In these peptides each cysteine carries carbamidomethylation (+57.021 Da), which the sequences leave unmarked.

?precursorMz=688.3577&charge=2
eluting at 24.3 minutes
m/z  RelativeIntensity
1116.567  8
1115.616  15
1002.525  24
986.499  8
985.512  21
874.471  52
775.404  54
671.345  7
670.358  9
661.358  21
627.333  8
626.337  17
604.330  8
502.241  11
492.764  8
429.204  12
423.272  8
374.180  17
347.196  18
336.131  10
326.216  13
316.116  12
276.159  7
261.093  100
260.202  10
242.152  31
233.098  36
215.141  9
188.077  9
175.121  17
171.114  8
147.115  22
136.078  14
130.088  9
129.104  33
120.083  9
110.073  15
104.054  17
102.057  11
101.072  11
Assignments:
ion	m/z
y1	147.115
y2	276.159
y3	347.196
y6	604.330
y7	661.358
y8	775.404
y9	874.471
y10	1002.525
y11	1115.616
b2	261.093
b3	374.180
b4	502.241
y1-H2O	129.104
y1-NH3	130.088
y10-NH3	985.512
y10-H2O++	492.764
a2	233.098
int VA	171.114
int IQ	242.152
imm. Q	101.072
imm. E	102.057
imm. M	104.054
Candidates:
#1 MEIQVNGGTVAEK | 0.99
Mods: none; Chemical formula: C57H98N16O21S; Share of listed intensity explained: 73%; Cleavages seen: 9 of 12; Source protein: Large ribosomal subunit protein uL3 (RPL3, P39023); Protein positions: 181-193; Species: Homo sapiens; Residues whose order the peaks leave open: M1-E2, G8-V10

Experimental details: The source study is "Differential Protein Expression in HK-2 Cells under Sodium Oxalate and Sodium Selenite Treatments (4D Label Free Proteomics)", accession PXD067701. Biological source: Homo sapiens. Recorded for this sample: strain: HK-2; material: cells. Proteolytic enzyme: trypsin. MS/MS on Q Exactive, fragmentation by HCD.